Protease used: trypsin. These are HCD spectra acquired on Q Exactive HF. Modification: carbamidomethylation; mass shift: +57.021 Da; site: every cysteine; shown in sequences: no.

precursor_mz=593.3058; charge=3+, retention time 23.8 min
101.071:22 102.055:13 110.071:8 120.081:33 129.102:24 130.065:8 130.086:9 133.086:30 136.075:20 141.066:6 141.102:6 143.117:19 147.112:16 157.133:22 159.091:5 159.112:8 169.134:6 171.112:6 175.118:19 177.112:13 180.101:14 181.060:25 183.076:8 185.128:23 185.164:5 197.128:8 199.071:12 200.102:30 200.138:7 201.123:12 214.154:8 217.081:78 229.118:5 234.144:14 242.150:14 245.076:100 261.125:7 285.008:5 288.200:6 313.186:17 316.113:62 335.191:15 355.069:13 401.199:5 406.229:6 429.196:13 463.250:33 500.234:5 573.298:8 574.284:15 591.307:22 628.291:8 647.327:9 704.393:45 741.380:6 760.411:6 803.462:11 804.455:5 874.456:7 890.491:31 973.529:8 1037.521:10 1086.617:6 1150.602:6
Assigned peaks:
y(1)	147.112
y(2)	234.144
y(3)	335.191
y(4)	406.229
y(5)	463.250
y(6)	591.307
y(7)	704.393
y(8)	803.462
y(9)	890.491
y(10)	1037.521
y(11)	1150.602
b(2)	245.076
b(3)	316.113
b(4)	429.196
b(5)	500.234
b(6)	628.291
b(7)	741.380
y(1)-H2O	129.102
y(1)-NH3	130.086
y(6)-H2O	573.298
y(6)-NH3	574.284
y(10)-CH4SO	973.529
y(11)-CH4SO	1086.617
a(2)	217.081
a(4)	401.199
internal AI-CO	157.133
internal AI	185.128
internal AQ	200.102
internal QL-CO	214.154
internal QL	242.150
internal LM(ox)	261.125
internal IAQ	313.186
Imm-Q	101.071
Imm-E	102.055
Proposed peptide: DEAIAQLM(ox)SVIQGATSK
Conf.: 0.99
Lower-ranked matches: nothing close
Molecular formula: C74H128N20O28S; Theoretical neutral mass: 1776.8928 Da; Precursor error: +1.6 ppm; Intensity explained: 68%; Bonds covered: 15 of 16; Measured neutral mass: 1776.896 Da; Residues the ladder does not order: D1-E2